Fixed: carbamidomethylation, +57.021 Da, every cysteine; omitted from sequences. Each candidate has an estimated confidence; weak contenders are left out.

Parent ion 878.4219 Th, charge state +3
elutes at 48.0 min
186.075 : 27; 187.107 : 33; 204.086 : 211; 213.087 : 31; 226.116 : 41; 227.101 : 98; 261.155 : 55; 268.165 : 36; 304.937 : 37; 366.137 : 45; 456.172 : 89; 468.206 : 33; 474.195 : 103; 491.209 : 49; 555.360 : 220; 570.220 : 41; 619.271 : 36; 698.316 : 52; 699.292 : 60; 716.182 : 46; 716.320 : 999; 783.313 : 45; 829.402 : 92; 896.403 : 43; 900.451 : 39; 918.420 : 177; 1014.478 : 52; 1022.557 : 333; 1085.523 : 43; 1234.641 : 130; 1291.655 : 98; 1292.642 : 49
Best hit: VSVIRPGPTDPDGPCANAIPQDDNK
Confidence in the match: high, 99%
Formula: C110H177N33O40S | Theoretical neutral mass: 2632.2551 Da | Matched intensity: 73% | Bonds covered: 13 of 24 | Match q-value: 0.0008 | Protein match: Laminin subunit beta-1 (DPMN_004230, A0A9D4RVI1) | Precursor neutral mass: 2632.244 Da
Peak labels: b2+ (187.11), int DP (213.09), int PQ (226.12), y2+ (261.16), b3-H2O+ (268.17), int PQDD (456.17), int PGPTD (468.21), y4+ (491.21), b5+ (555.36), y5+ (619.27), y6-H2O+ (698.32), y6-NH3+ (699.29), y6+ (716.32), y7+ (829.40), y8+ (900.45), y9+ (1014.48), b10+ (1022.56), y10+ (1085.52), b12+ (1234.64), b13+ (1291.66)

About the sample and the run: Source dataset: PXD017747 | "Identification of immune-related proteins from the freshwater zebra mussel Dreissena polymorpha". Source species: Dreissena polymorpha. Peptides were produced with trypsin as the protease. Source instrument: Q Exactive HF.